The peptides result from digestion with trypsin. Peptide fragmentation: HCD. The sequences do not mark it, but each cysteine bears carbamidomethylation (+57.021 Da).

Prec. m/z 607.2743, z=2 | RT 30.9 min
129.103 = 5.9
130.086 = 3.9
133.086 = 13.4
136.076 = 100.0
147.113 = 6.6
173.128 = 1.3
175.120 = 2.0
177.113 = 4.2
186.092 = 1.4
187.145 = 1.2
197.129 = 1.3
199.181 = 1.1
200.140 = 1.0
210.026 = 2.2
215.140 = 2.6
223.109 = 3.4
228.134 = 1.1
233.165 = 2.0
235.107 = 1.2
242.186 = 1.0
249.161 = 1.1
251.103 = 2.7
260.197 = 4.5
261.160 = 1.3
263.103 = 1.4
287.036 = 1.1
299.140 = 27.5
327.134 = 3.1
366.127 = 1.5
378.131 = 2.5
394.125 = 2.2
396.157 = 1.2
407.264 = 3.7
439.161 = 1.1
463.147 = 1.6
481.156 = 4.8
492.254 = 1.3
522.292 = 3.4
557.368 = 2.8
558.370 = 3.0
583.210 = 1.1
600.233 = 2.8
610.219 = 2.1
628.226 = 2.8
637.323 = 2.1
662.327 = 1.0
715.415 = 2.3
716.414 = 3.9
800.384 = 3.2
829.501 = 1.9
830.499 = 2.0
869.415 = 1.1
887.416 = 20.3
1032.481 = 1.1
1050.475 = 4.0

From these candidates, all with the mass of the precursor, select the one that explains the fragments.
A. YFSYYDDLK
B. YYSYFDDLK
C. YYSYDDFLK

(C)
Matches (b and y ions) = 3 for A, 7 for B and 9 for C.

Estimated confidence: firm, 99%
Annotated peaks:
y(1)-H2O+	129.103
y(1)-NH3+	130.086
imm. Y	136.076
y(1)+	147.113
YS-CO internal	223.109
FL-CO internal	233.165
DF-CO internal	235.107
y(2)-H2O+	242.186
YS internal	251.103
y(2)+	260.197
FL internal	261.160
DF internal	263.103
a(2)+	299.140
b(2)+	327.134
SYD internal	366.127
DDF internal	378.131
YDD internal	394.125
b(3)-H2O+	396.157
y(3)+	407.264
SYDD internal	481.156
y(4)+	522.292
y(5)+	637.323
y(6)+	800.384
y(7)+	887.416
y(8)+	1050.475